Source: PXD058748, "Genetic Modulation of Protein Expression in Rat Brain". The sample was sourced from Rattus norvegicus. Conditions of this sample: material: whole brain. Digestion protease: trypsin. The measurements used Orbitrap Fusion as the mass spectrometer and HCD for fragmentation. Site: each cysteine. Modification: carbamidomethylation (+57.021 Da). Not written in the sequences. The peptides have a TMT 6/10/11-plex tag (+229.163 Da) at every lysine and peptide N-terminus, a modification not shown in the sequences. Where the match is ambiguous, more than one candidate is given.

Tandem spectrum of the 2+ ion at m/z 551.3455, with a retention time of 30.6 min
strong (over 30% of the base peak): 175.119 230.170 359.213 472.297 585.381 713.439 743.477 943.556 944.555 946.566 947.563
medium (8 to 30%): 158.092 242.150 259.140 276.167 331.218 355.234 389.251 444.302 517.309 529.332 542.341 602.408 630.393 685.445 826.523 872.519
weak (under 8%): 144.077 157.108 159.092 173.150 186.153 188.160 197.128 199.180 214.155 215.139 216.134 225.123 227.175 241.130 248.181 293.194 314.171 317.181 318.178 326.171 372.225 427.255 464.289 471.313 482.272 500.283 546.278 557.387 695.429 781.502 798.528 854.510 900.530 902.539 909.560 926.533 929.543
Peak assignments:
175.119: y1 +R
276.167: y2 +T
389.251: y3 +I
517.309: y4 +Q
630.393: y5 +L
743.477: y6 +I
359.213: b1 +E
472.297: b2 +I
585.381: b3 +L
713.439: b4 +Q
826.523: b5 +I
157.108: y1-H2O
158.092: y1-NH3
259.140: y2-NH3
372.225: y3-NH3
500.283: y4-NH3
695.429: b4-H2O
909.560: b6-H2O
331.218: a1
444.302: a2
557.387: a3
685.445: a4
798.528: a5
542.341: parent-H2O++
197.128: internal IT-H2O
199.180: internal IL-CO
214.155: internal LQ-CO
215.139: internal IT
227.175: internal IL
242.150: internal LQ
355.234: internal ILQ
230.170: cleaved tag
Peptide matches:
1. EILQITR (0.60)
2. EILQLTR (0.35)
Leucine and isoleucine cannot be told apart here.